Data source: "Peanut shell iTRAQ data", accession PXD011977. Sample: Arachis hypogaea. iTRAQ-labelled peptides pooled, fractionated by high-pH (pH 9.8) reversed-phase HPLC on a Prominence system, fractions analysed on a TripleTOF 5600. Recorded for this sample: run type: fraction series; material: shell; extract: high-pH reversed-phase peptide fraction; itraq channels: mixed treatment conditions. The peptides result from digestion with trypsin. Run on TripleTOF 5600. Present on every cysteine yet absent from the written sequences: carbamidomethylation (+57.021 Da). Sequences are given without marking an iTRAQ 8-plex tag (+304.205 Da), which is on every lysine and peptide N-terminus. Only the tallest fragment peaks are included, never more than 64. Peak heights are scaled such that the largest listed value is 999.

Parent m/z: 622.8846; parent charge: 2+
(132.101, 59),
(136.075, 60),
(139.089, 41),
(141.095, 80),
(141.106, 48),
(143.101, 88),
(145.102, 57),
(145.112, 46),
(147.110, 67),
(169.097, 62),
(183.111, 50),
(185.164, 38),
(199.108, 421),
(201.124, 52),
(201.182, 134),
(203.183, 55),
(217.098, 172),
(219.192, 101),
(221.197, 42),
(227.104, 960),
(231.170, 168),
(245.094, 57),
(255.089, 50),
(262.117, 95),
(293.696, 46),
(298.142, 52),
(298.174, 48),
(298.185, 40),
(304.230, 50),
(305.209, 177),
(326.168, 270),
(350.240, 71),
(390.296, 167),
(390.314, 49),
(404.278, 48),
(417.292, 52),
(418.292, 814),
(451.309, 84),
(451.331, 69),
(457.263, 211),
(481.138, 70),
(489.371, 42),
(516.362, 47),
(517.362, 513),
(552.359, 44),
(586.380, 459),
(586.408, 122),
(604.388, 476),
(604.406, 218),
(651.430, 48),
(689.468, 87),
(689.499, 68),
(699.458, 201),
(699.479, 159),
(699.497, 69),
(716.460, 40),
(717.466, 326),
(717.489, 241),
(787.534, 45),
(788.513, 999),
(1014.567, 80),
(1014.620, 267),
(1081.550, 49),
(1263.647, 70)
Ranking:
#1 IVSLAPEVL (99%)
PTMs: only the fixed ones
Molecular formula: C51[13C]7H101N12[15N]O16
Share of listed intensity explained: 52%
Bond coverage: 7 of 8
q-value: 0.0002
Peak labels: 132.101 [y1+], 231.170 [y2+], 457.263 [y4+], 418.292 [b1+], 517.362 [b2+], 604.388 [b3+], 717.489 [b4+], 788.513 [b5+], 1014.620 [b7+], 586.380 [b3-H2O+], 699.479 [b4-H2O+], 390.296 [a1+], 489.371 [a2+], 169.097 [AP internal], 183.111 [SL-H2O internal], 201.124 [SL internal], 326.168 [PEV internal], 305.209 [cleaved tag]